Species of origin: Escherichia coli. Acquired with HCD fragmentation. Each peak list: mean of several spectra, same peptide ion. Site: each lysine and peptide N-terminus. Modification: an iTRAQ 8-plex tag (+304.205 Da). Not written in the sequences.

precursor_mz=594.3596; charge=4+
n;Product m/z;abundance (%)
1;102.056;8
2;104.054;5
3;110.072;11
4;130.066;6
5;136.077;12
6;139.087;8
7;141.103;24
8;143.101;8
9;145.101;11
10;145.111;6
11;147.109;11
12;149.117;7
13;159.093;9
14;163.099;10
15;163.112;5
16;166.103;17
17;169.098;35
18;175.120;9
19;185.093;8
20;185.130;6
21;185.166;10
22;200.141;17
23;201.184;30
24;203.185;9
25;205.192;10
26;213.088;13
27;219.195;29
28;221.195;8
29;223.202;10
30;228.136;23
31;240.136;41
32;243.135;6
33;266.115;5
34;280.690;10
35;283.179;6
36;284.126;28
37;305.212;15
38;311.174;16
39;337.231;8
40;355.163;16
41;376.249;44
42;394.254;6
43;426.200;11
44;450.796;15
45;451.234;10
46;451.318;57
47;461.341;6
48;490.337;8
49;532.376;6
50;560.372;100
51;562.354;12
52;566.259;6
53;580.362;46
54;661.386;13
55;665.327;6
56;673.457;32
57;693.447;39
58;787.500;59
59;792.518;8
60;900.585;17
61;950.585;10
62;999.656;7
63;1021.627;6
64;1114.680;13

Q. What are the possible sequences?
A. {"ALAINLVDPAAAGTVIEK": "high"}

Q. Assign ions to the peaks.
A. immonium E (102.056); internal PA-CO (141.103); internal PA (169.098); internal DP-CO (185.093); internal LA (185.130); internal IN-CO (200.141); internal DP (213.088); internal IN (228.136); internal PAA (240.136); internal IE (243.135); internal DPA (284.126); intact tag (305.212); internal PAAA (311.174); internal DPAA (355.163); b1 (376.249); y1 (451.318); a2 (461.341); a3 (532.376); b3 (560.372); y2-H2O (562.354); y2 (580.362); b4 (673.457); y3 (693.447); b5 (787.500); y4 (792.518); b6 (900.585); y6 (950.585); b7 (999.656); y7 (1021.627); b8 (1114.680)

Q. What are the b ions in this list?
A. b1, b3, b4, b5, b6, b7 and b8.

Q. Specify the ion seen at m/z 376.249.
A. m/z 376.249: b1, the first residue (A), charge 1+.

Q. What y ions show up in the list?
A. y1, y2, y3, y4, y6 and y7.